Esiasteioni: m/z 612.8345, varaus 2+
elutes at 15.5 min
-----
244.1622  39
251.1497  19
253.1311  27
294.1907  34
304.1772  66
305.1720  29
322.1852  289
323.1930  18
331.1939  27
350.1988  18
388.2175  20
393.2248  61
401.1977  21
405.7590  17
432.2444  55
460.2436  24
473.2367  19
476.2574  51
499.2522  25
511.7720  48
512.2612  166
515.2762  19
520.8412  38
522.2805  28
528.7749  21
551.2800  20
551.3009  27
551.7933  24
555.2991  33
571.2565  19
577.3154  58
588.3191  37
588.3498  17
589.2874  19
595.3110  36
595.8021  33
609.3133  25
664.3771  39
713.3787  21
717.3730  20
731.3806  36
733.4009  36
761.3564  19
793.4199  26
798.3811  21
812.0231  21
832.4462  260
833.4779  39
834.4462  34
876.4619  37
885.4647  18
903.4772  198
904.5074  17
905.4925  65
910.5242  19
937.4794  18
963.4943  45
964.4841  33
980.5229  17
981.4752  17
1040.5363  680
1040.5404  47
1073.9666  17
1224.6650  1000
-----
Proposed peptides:
- ALHATGLETSPK	99%
Elemental formula: C53H89N15O18
Intensity explained: 76%
Bonds covered: 10 of 11
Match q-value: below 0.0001
Protein match: Nitrite reductase family protein (BruAb1_1287, Q57CL0)
Residues: 312-323
Neutral mass: 1223.654 Da
Ions assigned: 1224.6650: precursor | 1040.5363: y10 | 322.1852: b3 | 832.4462: y8 | 903.4772: y9 | 512.2612: y10-NH3++ | 304.1772: b3-H2O | 393.2248: b4 | 577.3154: y11++ | 432.2444: y4 | 476.2574: b5-H2O | 511.7720: y10-H2O++ | 963.4943: b10-H2O | 244.1622: y2 | 664.3771: b7 | 876.4619: b9-H2O | 731.3806: y7 | 294.1907: a3 | 331.1939: y3 | 551.3009: b6 | 793.4199: b8 | 713.3787: y7-H2O | 251.1497: internal LH | 885.4647: y9-H2O

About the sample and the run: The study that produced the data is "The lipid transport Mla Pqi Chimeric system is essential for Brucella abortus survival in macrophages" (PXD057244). The sample was taken from Brucella abortus. Experimental condition: material: cell lysate; extract: Strep-tag affinity pull-down of MpcA (MagStrep XT beads). The digestion used trypsin. Spectra from timsTOF Pro.